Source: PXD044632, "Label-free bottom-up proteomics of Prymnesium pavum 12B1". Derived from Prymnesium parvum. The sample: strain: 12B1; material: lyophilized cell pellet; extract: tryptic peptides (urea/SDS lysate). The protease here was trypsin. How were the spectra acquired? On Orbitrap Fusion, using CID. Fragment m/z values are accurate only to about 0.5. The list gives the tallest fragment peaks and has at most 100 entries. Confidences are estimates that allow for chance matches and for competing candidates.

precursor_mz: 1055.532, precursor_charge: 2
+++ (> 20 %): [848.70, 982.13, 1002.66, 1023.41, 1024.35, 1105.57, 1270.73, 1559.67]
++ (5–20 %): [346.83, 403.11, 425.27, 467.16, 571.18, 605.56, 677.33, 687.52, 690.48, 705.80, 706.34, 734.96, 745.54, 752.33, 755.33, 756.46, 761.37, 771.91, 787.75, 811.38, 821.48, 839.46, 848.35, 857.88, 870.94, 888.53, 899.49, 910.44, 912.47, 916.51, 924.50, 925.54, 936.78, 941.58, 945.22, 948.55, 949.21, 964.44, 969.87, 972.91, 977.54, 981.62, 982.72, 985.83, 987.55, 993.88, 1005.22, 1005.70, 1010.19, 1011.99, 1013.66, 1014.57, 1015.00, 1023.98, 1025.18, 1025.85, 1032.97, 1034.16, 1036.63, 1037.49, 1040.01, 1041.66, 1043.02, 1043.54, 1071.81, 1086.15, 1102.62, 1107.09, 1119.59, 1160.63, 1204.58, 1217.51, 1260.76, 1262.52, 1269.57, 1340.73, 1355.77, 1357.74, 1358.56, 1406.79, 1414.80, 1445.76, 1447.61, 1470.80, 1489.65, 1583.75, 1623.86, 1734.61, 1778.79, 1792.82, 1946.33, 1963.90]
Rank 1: TLIAQLDSYGAESASSIANAK, probability 0.99
Molecular formula: C90H148N24O34
Monoisotopic mass: 2109.0590 Da
Bonds covered: 13 of 20
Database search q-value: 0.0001
Protein match: BRO1 domain-containing protein (AB1Y20_020513, A0AB34JTN4)
Position in protein: 579-599
Observed mass: 2109.049 Da
Residues whose order the peaks leave open: I3-Q5, S8-Y9, G10-A11, S15-I17, N19-A20
Fragment ions: {"403.11": "y4", "690.48": "y7", "761.37": "y8", "848.70": "y9", "977.54": "y10", "1105.57": "y12", "1355.77": "y14", "1470.80": "y15", "1583.75": "y16", "948.55": "y19++", "1005.22": "y20++", "755.33": "b7", "1005.70": "b9", "1262.52": "b12", "1778.79": "b18", "1963.90": "b20", "987.55": "b9-H2O", "1489.65": "b15-H2O"}